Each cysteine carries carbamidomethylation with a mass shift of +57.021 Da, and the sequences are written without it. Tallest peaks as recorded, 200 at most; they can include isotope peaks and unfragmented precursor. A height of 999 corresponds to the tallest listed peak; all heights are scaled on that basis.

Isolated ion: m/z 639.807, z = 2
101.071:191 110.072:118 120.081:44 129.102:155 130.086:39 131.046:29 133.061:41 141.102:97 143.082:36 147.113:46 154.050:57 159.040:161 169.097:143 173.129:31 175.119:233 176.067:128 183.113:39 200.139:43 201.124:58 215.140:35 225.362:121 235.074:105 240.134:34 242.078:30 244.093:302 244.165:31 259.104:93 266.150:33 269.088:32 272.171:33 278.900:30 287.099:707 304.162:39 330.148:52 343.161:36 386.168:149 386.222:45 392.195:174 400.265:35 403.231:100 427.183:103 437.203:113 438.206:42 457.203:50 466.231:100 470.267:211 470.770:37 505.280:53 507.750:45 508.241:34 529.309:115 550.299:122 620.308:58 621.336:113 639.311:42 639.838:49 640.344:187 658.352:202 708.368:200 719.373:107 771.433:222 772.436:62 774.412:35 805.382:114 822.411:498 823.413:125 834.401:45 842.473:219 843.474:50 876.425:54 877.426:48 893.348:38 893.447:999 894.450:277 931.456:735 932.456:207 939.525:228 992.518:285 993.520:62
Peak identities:
129.10 → y(1)-H2O
130.09 → y(1)-NH3
147.11 → y(1)
173.13 → a(2)
183.11 → b(2)-H2O
201.12 → b(2)
330.15 → b(3)-H2O
392.20 → y(3)
466.23 → y(8)^2+
505.28 → y(4)
620.31 → y(5)
719.37 → y(6)
834.40 → y(7)
931.46 → y(8)
932.46 → y(8) iso1
Call: ISM(ox)PDVDLNMK
Certainty: 0.99
PTMs: oxidation on M3
Intensity explained: 19%
Bond coverage: 8 of 10
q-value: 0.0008
Protein: AHNAK nucleoprotein (Ahnak, E9Q616)
Measured neutral mass: 1277.599 Da
Residues the ladder does not order: I1-S2, N9-M10

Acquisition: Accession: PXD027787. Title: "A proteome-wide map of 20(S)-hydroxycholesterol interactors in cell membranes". The biological source of the sample is Mus musculus. Recorded for this sample: strain: NIH3T3; material: cell lysate; extract: biotinylated 20(S)-hydroxycholesterol probe pulldown. Protein digestion was performed with trypsin. The method of fragmentation was HCD.